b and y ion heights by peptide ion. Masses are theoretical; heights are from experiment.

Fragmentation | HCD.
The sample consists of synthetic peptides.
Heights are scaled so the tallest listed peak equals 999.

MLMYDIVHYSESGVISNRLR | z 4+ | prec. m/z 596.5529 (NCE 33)
175.119 156 y1
245.132 358 b2
288.203 52 y2
501.296 115 y9^2
506.599 312 y13^3
539.622 124 y14^3
577.316 135 y15^3
609.333 281 y11^2
615.659 80 y16^3
670.013 389 y17^3
690.865 494 y12^2
713.693 626 y18^3
751.388 199 y19^3
759.395 999 y13^2
808.929 511 y14^2
865.471 121 y15^2
922.984 413 y16^2
1004.516 214 y17^2

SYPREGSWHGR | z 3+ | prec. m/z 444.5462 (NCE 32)
175.119 46 y1
185.103 41 y3^2
232.140 81 y2
251.103 20 b2
369.199 96 y3
492.742 19 y8^2
504.257 4 b4
541.268 999 y9^2
555.279 18 y4
622.800 41 y10^2
690.321 7 b6
699.332 22 y6
777.353 22 b7
828.375 41 y7
963.432 6 b8

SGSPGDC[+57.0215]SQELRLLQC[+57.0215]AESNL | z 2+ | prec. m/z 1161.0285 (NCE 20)
246.145 25 y2
333.177 44 y3
462.219 90 y4
501.194 85 b6
533.257 81 y5
661.225 37 b7
693.287 230 y6
814.888 19 b15^2
821.346 235 y7
876.315 28 b9
894.904 23 b16^2
910.935 23 y15^2
930.422 123 b17^2
934.430 71 y8
994.944 548 b18^2
1005.358 45 b10
1038.460 245 b19^2
1045.486 999 y18^2
1047.514 65 y9
1089.002 210 y19^2
1095.481 339 b20^2
1117.512 30 y20^2
1118.442 99 b11
1203.615 112 y10
1274.543 89 b12
1316.699 70 y11
1387.627 92 b13
1445.742 30 y12
1500.711 236 b14
1628.770 205 b15
1788.800 55 b16
1820.863 34 y15
1859.837 41 b17

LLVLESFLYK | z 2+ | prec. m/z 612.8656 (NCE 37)
147.113 113 y1
227.175 999 b2
310.176 361 y2
326.244 119 b3
423.260 207 y3
439.328 5 b4
450.247 17 y7^2
568.370 1 b5
570.329 92 y4
657.361 187 y5
786.403 209 y6
802.471 3 b7
899.487 263 y7
998.556 208 y8
1111.640 31 y9

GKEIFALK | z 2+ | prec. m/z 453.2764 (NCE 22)
147.113 167 y1
186.124 549 b2
260.197 57 y2
315.166 128 b3
331.234 60 y3
424.766 80 y7^2
428.250 76 b4
478.302 158 y4
575.319 37 b5
591.386 257 y5
646.356 63 b6
720.429 999 y6
759.440 133 b7

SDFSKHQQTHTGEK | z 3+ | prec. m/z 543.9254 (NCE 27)
147.113 228 y1
203.066 296 b2
350.135 77 b3
415.693 94 b7^2
434.225 108 y4
533.257 285 y9^2
571.283 103 y5
597.305 80 y10^2
640.821 658 y11^2
672.331 168 y6
714.355 999 y12^2
742.332 261 b13^2
771.868 145 y13^2
800.390 89 y7

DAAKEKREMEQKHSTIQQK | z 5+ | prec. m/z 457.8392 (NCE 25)
147.113 236 y1
187.071 298 b2
258.661 195 y4^2
275.171 265 y2
366.540 503 y9^3
386.203 669 b4
403.230 799 y3
421.230 422 y7^2
453.235 282 y11^3
464.746 999 b8^2
516.314 433 y4
527.932 555 b13^3
590.625 489 b15^3
594.788 559 b10^2

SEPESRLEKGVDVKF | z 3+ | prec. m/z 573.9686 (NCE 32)
166.086 179 y1
217.082 334 b2
294.181 148 y2
314.135 18 b3
393.250 161 y3
396.734 9 y7^2
508.277 23 y4
606.815 24 b11^2
607.345 10 y5
639.364 117 y11^2
664.328 91 b12^2
703.886 73 y12^2
713.862 11 b13^2
752.412 999 y13^2
777.910 51 b14^2
792.461 13 y7
928.437 14 b8

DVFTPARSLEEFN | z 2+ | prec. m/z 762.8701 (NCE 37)
133.061 950 y1
215.103 916 b2
280.129 421 y2
362.171 315 b3
463.219 121 b4
531.764 21 y9^2
787.410 64 b7
874.442 74 b8
894.432 56 y7
965.469 40 y8
987.526 59 b9
1062.521 999 y9
1116.568 221 b10
1163.569 210 y10
1245.611 371 b11
1310.638 104 y11
1392.679 15 b12

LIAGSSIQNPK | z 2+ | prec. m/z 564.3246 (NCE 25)
147.113 31 y1
227.175 570 b2
244.166 54 y2
298.213 112 b3
355.234 20 b4
358.208 47 y3
387.211 17 y7^2
415.722 6 y8^2
451.241 89 y9^2
486.267 59 y4
507.783 81 y10^2
529.298 9 b6
599.351 49 y5
642.382 8 b7
686.383 79 y6
773.415 81 y7
830.437 247 y8
884.484 26 b9
901.474 999 y9
1014.558 19 y10

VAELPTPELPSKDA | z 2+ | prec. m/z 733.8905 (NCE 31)
171.113 644 b2
205.082 13 y2
300.155 999 b3
333.177 67 y3
413.239 143 b4
420.209 39 y4
428.724 116 y8^2
479.248 16 y9^2
510.292 54 b5
517.262 572 y5
527.774 109 y10^2
584.316 67 y11^2
611.340 18 b6
630.346 133 y6
684.356 3 y13^2
708.393 5 b7
759.388 15 y7
837.435 22 b8
856.441 400 y8
950.519 16 b9
957.489 62 y9
1054.542 751 y10
1167.626 78 y11
1296.668 40 y12
1367.705 17 y13

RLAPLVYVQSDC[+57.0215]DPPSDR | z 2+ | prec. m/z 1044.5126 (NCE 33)
175.119 123 y1
341.230 12 b3
377.178 7 y3
474.231 11 y4
551.366 6 b5
571.283 999 y5
650.435 11 b6
813.498 7 b7
846.341 16 y7
1040.625 10 b9
1127.657 6 b10
1242.684 87 b11
1438.590 9 y12
1517.742 709 b13
1913.906 9 b17

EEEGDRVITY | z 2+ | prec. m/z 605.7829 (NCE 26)
182.081 492 y1
259.092 141 b2
283.129 999 y2
358.646 5 b6^2
388.135 26 b3
396.213 34 y3
408.180 27 b7^2
464.722 30 b8^2
476.740 13 y8^2
515.246 65 b9^2
560.183 5 b5
651.382 32 y5
716.285 36 b6
766.409 32 y6
815.353 117 b7
823.431 242 y7
928.437 583 b8
952.473 365 y8
1029.485 173 b9
1081.516 16 y9